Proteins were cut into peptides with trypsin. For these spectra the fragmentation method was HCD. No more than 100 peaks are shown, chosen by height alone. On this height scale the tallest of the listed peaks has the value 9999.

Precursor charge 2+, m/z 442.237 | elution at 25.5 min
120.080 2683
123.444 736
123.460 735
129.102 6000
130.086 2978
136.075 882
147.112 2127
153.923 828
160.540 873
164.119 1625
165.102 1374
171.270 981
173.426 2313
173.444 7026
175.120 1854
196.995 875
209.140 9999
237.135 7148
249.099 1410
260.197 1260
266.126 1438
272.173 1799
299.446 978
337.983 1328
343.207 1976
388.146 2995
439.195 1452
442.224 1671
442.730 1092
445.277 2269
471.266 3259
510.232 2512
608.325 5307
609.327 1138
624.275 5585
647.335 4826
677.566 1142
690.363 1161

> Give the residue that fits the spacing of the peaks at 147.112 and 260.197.
Taking the difference yields 113.085, in agreement with leucine or isoleucine (L/I), residue mass 113.084.

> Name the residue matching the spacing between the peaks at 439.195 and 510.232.
It works out to 71.037, which fits alanine (A) (residue mass 71.037).

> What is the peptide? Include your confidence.
- HVSDANIK (confidence 98%)

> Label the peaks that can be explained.
129.102 (y1-H2O), 130.086 (y1-NH3), 147.112 (y1), 209.140 (a2), 237.135 (b2), 260.197 (y2), 388.146 (internal-SDAN), 439.195 (b4), 445.277 (y4), 510.232 (b5), 624.275 (b6), 647.335 (y6)

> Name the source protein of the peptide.
Gamma-tubulin complex component 6 (Tubgcp6, G5E8P0), residues 1043 to 1050.

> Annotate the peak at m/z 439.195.
Ion b4 is the peak at m/z 439.195: the first 4 residues (HVSD), charge 1+.

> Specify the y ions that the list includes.
y1, y2, y4 and y6.